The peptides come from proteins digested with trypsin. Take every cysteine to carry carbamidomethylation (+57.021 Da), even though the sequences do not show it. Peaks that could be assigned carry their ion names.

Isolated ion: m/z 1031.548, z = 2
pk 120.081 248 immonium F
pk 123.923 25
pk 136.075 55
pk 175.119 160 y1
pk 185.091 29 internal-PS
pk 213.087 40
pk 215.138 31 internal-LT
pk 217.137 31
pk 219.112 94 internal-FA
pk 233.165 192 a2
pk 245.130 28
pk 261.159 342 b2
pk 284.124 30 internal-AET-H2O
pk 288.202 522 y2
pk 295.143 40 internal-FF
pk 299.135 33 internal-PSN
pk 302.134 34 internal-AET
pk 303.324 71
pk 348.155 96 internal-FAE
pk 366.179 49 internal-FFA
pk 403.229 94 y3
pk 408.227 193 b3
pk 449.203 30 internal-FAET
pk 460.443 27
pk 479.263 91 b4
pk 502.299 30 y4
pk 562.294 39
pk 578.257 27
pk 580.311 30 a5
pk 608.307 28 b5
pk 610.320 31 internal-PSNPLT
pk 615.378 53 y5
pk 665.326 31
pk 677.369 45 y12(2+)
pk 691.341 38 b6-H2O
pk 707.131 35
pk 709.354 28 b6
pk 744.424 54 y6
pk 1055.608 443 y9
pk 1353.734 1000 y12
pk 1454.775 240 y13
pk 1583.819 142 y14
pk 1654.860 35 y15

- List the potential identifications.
    LFFAETPSNPLTELVDIR, probability 99%

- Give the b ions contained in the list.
  b2, b3, b4, b5 and b6.

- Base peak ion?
  The annotation at m/z 1353.734 is y12, which stands for the last 12 residues (PSNPLTELVDIR), charge 1+.